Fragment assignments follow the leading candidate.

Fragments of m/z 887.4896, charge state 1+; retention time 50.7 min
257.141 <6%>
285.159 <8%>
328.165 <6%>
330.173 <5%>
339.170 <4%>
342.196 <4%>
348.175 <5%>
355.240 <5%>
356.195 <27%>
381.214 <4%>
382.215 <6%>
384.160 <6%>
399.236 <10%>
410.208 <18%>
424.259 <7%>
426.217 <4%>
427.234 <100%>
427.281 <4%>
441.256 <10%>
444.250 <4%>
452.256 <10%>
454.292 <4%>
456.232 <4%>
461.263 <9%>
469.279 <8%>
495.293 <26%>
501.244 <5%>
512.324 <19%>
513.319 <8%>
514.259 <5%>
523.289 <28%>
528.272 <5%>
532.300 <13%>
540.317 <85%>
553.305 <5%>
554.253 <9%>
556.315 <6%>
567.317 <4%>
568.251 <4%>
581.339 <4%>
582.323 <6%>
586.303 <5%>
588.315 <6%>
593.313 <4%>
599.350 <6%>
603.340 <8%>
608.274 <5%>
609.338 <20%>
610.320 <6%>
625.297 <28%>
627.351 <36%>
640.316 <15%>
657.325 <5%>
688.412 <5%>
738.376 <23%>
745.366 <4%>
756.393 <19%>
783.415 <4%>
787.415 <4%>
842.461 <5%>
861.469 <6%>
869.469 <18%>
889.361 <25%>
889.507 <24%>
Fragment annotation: {"285.159": "b3", "330.173": "y3-H2O", "339.170": "b4-NH3", "348.175": "y3", "355.240": "int VAAL", "356.195": "b4", "399.236": "a5", "410.208": "b5-NH3", "427.234": "b5", "461.263": "y4", "512.324": "a6", "513.319": "a6 13C", "523.289": "b6-NH3", "532.300": "y5", "540.317": "b6", "599.350": "a7", "603.340": "y6", "609.338": "b7-H2O", "610.320": "b7-NH3", "627.351": "b7", "738.376": "b8-H2O", "756.393": "b8", "869.469": "precursor-H2O"}
Peptide: NAVAALSEI [99%]
PTMs: none
Calculated monoisotopic mass: 886.4760 Da
Precursor mass error: +7.1 ppm
Matched intensity: 61%
Cleavages seen: 6 of 8
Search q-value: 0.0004
Neutral mass: 886.482 Da
Residues whose order the peaks leave open: N1-V3

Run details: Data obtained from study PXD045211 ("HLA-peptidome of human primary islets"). The sample analysed here came from Homo sapiens. Sample conditions: material: pancreatic islets; clinical group: non-diabetic donor; treatment: none (untreated); extract: HLA class I-bound peptides (W6/32 immunoprecipitation). The spectra come from peptides that were not subjected to protease digestion. The peptides were measured on timsTOF SCP.